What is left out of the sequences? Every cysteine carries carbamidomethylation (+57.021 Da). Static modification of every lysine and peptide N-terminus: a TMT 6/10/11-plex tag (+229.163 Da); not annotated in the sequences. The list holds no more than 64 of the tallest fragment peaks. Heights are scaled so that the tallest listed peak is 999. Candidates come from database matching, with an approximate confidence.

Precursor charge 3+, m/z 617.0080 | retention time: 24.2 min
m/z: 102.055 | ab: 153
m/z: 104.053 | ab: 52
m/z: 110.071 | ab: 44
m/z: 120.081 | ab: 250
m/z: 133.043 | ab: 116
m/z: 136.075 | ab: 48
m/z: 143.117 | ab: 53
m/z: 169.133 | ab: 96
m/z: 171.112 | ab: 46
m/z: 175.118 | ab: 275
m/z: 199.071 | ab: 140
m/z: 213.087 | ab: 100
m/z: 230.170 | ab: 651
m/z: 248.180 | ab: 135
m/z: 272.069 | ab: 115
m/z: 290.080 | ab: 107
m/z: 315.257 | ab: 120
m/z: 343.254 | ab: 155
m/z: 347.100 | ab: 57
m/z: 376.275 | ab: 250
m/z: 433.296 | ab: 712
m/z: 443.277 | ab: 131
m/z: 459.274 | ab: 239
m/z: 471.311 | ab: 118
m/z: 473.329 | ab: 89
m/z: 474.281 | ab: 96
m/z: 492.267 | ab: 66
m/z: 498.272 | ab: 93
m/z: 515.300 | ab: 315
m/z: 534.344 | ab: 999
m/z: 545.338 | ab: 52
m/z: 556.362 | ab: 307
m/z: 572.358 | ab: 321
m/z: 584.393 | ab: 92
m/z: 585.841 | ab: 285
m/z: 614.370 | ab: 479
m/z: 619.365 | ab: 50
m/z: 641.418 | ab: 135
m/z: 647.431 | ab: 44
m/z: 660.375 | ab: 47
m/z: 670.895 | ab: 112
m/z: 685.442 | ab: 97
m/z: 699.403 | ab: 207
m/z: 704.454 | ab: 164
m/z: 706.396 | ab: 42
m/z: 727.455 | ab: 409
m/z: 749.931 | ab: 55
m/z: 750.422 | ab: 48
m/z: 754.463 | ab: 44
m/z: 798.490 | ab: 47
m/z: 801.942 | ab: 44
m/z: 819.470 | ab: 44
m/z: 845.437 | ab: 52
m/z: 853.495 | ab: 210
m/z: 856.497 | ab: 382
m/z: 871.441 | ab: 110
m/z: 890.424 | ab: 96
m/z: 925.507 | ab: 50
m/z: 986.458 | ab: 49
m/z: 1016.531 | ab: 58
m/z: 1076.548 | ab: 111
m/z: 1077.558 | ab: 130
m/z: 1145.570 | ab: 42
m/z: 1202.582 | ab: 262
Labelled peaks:
y1 +K: 376.28
y2 +G: 433.30
y3 +T: 534.34
y4 +I: 647.43
y5 +G: 704.45
b1 +I: 343.25
b3 +GD: 515.30
b4 +V: 614.37
b5 +I: 727.46
b6 +E: 856.50
b7 +C: 1016.53
b8 +E: 1145.57
b9 +G: 1202.58
a1: 315.26
internal GI-CO: 143.12
internal GI: 171.11
internal EC-H2O: 272.07
internal EC: 290.08
internal CEG: 347.10
Imm-E: 102.06
Imm-C(cam): 133.04
intact tag: 230.17
ID: IGDVIECEGITGK (confidence 0.99)
Chemical formula: C74[13C]8H139N17[15N]2O26S; Measured neutral mass: 1848.002 Da; Stretches of unproven order: G2-D3

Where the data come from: Source species: Qipengyuania flava. Sample details: strain: 21-3; genome: CP032228; material: cells; genotype: wild type; medium: 2216E marine broth in artificial seawater. enzyme=trypsin. Instrument = Q Exactive Plus; fragmentation = HCD.